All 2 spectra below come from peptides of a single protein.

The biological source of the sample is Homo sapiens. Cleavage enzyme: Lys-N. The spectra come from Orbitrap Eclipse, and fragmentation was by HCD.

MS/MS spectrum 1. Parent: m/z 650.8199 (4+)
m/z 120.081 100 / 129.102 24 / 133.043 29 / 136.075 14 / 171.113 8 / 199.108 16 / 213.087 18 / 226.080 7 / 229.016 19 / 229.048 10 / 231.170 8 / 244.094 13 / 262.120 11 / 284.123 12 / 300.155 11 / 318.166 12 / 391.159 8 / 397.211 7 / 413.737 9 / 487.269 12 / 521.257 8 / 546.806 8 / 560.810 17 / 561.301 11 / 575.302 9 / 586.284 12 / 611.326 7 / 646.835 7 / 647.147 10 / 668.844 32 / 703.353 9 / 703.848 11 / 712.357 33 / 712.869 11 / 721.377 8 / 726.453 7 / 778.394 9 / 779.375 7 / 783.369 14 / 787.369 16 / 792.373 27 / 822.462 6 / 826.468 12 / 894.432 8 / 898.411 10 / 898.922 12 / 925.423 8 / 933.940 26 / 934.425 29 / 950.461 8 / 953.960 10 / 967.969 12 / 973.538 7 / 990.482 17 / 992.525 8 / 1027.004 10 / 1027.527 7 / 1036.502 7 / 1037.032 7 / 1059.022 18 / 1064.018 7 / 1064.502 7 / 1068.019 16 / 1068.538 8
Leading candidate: KYRAAHVFFTDSC[+57.0215]PDALFNELV
ID confidence: 0.99
Peak identities: 120.081 (imm. F) | 133.043 (imm. C(cam)) | 136.075 (imm. Y) | 213.087 (int PD) | 226.080 (int NE-H2O) | 231.170 (y2) | 244.094 (int NE) | 262.120 (int FN) | 284.123 (int PDA) | 300.155 (int DAL) | 391.159 (int FNE) | 397.211 (int PDAL) | 413.737 (b7(2+)) | 487.269 (b8(2+)) | 560.810 (b9(2+)) | 611.326 (b10(2+)) | 668.844 (b11(2+)) | 703.353 (b12-H2O(2+)) | 703.848 (b12-NH3(2+)) | 712.357 (b12(2+)) | 783.369 (b13-H2O(2+)) | 792.373 (b13(2+)) | 826.468 (b7) | 898.411 (b15(2+)) | 925.423 (b16-NH3(2+)) | 933.940 (b16(2+)) | 973.538 (b8) | 990.482 (b17(2+)) | 1064.018 (b18(2+))

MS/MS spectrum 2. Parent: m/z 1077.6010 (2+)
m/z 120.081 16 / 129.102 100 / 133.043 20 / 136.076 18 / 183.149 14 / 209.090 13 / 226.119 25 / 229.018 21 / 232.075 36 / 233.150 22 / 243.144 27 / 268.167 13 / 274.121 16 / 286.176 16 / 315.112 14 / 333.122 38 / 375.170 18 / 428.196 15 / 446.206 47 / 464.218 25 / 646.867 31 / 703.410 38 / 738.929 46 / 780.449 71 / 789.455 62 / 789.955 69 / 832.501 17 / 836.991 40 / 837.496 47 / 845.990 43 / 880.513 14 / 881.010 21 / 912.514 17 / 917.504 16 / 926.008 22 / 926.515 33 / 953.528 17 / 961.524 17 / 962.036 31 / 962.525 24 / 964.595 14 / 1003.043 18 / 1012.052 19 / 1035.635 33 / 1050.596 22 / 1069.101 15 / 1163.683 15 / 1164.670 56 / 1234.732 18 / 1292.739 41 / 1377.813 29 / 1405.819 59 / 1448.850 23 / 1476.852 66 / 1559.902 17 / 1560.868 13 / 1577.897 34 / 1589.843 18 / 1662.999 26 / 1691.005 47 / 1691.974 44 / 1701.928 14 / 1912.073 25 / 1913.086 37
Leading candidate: KNPILERLAEQIATLC[+57.0215]ATL
ID confidence: 0.99
Peak identities: 133.043 (imm. C(cam)) | 226.119 (b2-NH3) | 232.075 (int C[+57.0215]A) | 233.150 (y2) | 243.144 (b2) | 274.121 (int LC[+57.0215]) | 286.176 (y3-H2O) | 315.112 (int C[+57.0215]AT-H2O) | 333.122 (int C[+57.0215]AT) | 375.170 (int TLC[+57.0215]) | 446.206 (y4-H2O) | 464.218 (y4) | 646.867 (b11(2+)) | 703.410 (b12(2+)) | 738.929 (b13(2+)) | 780.449 (b14-H2O(2+)) | 789.455 (b14(2+)) | 789.955 (b14(2+) M+1) | 836.991 (b15-H2O(2+)) | 837.496 (b15-NH3(2+)) | 845.990 (b15(2+)) | 917.504 (b16-NH3(2+)) | 926.008 (b16(2+)) | 926.515 (b16(2+) M+1) | 961.524 (b17(2+)) | 964.595 (b8) | 1003.043 (b18-H2O(2+)) | 1012.052 (b18(2+)) | 1035.635 (b9) | 1069.101 (prec-NH3(2+)) | 1164.670 (b10) | 1292.739 (b11) | 1377.813 (a12) | 1405.819 (b12) | 1448.850 (a13) | 1476.852 (b13) | 1559.902 (b14-H2O) | 1560.868 (b14-NH3) | 1577.897 (b14) | 1662.999 (a15) | 1691.005 (b15) | 1701.928 (y15) | 1912.073 (y17) | 1913.086 (y17 M+1)

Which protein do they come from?
Syntaxin-binding protein 1 (STXBP1, P61764).

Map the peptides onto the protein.
KYRAAHVFFTDSCPDALFNELV (98-119), KNPILERLAEQIATLCATL (165-183).

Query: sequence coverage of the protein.
41 of 594 residues covered (7%).